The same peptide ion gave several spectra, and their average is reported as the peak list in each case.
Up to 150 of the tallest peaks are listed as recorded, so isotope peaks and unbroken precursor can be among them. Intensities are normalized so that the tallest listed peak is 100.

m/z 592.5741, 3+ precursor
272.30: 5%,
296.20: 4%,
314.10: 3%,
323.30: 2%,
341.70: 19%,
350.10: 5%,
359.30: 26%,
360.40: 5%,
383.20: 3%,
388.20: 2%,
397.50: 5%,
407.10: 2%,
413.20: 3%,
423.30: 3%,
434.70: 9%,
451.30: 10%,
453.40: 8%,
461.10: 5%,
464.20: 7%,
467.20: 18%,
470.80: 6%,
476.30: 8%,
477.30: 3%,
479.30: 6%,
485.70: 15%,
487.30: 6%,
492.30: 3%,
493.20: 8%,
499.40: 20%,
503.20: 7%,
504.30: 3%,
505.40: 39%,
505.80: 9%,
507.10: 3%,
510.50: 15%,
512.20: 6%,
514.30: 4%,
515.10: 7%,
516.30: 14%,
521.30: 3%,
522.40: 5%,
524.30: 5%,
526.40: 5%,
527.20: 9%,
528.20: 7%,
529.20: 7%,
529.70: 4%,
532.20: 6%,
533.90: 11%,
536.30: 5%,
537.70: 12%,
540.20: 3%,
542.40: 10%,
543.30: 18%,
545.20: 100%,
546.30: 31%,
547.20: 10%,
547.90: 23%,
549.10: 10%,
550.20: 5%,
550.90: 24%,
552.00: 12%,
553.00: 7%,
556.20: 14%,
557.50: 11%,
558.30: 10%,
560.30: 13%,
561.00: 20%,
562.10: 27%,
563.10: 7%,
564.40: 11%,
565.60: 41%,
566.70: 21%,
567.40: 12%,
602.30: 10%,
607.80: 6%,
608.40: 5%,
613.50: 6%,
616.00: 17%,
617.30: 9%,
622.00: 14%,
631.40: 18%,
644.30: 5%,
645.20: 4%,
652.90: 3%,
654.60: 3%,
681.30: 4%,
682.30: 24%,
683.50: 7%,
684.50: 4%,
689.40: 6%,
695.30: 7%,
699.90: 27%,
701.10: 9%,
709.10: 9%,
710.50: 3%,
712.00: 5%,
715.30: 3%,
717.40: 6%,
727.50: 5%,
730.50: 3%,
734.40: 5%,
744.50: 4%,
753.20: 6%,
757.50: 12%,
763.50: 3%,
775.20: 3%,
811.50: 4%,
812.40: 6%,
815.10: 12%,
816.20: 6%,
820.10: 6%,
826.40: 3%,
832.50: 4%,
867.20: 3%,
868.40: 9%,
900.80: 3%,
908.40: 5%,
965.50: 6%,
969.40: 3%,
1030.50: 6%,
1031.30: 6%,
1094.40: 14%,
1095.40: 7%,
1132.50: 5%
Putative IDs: {"M(+15.99)DDHETYGEHWSPR": "secure"}
Modified residues: oxidation on M1
Molecular formula: C75H102N22O27S
Calculated mass: 1774.7005 Da
Matched intensity: 36%
Protein match: Colicin I receptor (cirA, P17315)
Order not fixed by the main ion series: P13-R14
Identified fragments: 272.30 y2, 341.70 y5++, 350.10 a3, 359.30 y3, 360.40 y3 iso1, 434.70 y7++, 505.40 y12+++, 515.10 b4, 516.30 y8++, 527.20 y4-H2O, 545.20 y4, 546.30 y4 iso1, 547.90 b9++, 631.40 y10++, 644.30 b5, 682.30 y5, 699.90 y11++, 757.50 y12++, 811.50 y6, 815.10 y13++, 868.40 y7, 908.40 b7, 1094.40 b9, 1095.40 b9 iso1, 1132.50 y9

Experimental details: The sample material stems from Escherichia coli. Tandem mass spectra were obtained by CID. Fragments were measured at unit resolution, so match them within 0.5 m/z.